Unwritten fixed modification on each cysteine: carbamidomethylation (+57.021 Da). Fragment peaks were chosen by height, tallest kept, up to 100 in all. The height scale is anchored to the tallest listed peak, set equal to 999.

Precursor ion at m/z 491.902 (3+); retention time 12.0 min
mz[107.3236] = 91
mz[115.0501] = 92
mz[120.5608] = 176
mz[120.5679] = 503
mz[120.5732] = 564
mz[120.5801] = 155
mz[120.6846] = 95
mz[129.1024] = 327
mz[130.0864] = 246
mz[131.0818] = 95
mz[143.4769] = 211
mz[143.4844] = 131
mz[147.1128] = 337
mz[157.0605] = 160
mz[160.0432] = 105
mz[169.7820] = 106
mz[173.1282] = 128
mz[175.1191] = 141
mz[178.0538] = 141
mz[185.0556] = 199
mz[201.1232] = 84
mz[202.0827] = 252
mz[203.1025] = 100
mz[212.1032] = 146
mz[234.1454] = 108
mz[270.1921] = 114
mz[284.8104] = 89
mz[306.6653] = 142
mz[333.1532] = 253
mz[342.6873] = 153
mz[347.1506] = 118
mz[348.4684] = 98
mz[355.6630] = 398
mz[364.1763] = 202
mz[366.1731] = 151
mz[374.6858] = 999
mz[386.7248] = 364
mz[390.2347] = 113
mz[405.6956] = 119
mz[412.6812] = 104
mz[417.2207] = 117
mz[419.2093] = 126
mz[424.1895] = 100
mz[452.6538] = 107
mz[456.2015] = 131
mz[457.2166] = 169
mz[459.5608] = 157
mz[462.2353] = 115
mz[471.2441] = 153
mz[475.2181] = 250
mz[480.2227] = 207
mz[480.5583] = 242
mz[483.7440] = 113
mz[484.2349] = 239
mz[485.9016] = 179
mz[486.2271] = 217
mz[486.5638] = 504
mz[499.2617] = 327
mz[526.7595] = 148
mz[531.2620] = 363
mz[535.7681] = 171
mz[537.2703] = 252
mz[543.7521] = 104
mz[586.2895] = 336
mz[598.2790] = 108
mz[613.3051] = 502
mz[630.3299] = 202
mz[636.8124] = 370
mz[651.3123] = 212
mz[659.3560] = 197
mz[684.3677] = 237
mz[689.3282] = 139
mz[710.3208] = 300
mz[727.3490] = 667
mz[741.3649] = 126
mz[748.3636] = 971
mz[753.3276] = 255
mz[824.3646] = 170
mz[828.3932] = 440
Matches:
- SNTTEISNQQHSK (confident, 99%)
Calculated mass: 1472.6855 Da
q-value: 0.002
Measured neutral mass: 1472.684 Da
Interpreted peaks: 147.11 = y1; 234.15 = y2; 499.26 = y4; 741.36 = y6; 828.39 = y7; 471.24 = y8^2+; 535.77 = y9^2+; 586.29 = y10^2+; 636.81 = y11^2+; 202.08 = b2; 129.10 = y1-18; 130.09 = y1-17; 405.70 = y7-18^2+; 462.24 = y8-18^2+; 526.76 = y9-18^2+; 185.06 = b2-17; 485.90 = precursor-18^3+; 486.23 = precursor-17^3+
Probable co-eluting peptide: IRNDNNPNM[Oxidation]SGVK, 3+, precursor 492.24. Ions: 270.19 = b2; 390.23 = y4; 537.27 = y5; 613.31 = b5; 651.31 = y6; 727.35 = b6; 748.36 = y7

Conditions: Digestion was done with trypsin. The peptides were measured on Orbitrap Ascend.